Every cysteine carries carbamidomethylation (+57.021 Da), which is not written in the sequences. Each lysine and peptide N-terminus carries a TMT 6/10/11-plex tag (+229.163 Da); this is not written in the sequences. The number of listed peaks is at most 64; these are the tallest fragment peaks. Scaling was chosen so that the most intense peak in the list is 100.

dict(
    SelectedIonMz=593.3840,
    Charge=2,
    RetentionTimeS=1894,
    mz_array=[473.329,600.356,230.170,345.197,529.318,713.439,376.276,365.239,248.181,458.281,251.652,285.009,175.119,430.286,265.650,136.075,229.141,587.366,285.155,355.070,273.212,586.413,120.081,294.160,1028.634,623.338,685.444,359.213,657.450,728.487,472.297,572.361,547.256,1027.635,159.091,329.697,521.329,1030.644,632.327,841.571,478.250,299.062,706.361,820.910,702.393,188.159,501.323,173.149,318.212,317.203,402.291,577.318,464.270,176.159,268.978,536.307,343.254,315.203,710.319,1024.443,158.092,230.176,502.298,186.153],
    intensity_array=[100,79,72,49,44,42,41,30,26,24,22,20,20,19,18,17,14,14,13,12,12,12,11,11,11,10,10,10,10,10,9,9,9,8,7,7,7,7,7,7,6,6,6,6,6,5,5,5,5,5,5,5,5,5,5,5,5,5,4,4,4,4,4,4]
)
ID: DLAAIPK (0.90) or DLAALPK (0.05)
Modified residues: only the fixed ones
Elemental formula: C49[13C]8H98N10[15N]2O14
Monoisotopic mass: 1184.7535 Da
Mass error: -0.0 ppm
Bond coverage: 6 of 6
Annotation under the best match: 376.276 (y1 +K), 473.329 (y2 +P), 586.413 (y3 +I), 657.450 (y4 +A), 728.487 (y5 +A), 841.571 (y6 +L), 345.197 (b1 +D), 458.281 (b2 +L), 529.318 (b3 +A), 600.356 (b4 +A), 713.439 (b5 +I), 317.203 (a1), 430.286 (a2), 501.323 (a3), 572.361 (a4), 685.444 (a5), 230.170 (whole tag)

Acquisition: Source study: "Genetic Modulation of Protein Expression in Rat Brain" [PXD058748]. The sample originates from Rattus norvegicus. Conditions of this sample: material: whole brain. Digested with trypsin. Recorded with HCD fragmentation (instrument: Orbitrap Fusion).